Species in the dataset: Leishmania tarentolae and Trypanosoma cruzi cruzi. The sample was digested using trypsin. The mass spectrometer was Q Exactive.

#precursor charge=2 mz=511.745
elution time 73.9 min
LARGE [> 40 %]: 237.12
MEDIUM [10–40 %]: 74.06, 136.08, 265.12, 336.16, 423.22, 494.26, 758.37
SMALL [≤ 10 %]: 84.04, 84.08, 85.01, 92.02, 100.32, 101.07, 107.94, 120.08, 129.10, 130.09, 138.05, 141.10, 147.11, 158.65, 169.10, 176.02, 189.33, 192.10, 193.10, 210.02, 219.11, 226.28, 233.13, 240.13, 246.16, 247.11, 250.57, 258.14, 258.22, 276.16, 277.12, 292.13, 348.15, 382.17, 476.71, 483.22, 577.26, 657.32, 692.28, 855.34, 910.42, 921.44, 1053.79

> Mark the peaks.
147.11 -> y1 +K | 276.16 -> y2 +E | 423.22 -> y3 +F | 494.26 -> y4 +A | 657.32 -> y5 +Y | 758.37 -> y6 +T | 921.44 -> y7 +Y | 265.12 -> b2 +TY | 129.10 -> y1-H2O | 130.09 -> y1-NH3 | 258.14 -> y2-H2O | 247.11 -> b2-H2O | 348.15 -> b3-H2O | 74.06 -> a1 | 237.12 -> a2 | 219.11 -> internal AF | 277.12 -> internal FE | 336.16 -> internal TYA | 382.17 -> internal YAF | 483.22 -> internal TYAF | 84.04 -> immonium E-H2O | 84.08 -> immonium K-NH3 | 120.08 -> immonium F | 136.08 -> immonium Y

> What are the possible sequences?
TYTYAFEK
P(correct): 0.99

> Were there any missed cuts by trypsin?
Missed cleavages: none.

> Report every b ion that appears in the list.
b2.

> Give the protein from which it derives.
Uncharacterized protein (C3747_255g30, A0A2V2VJJ4, Trypanosoma cruzi), residues 1073 to 1080 (other genes whose proteins hold it: 3).

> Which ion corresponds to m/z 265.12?
The peak at m/z 265.12 belongs to b2, i.e. the first 2 residues (TY), charge 1+.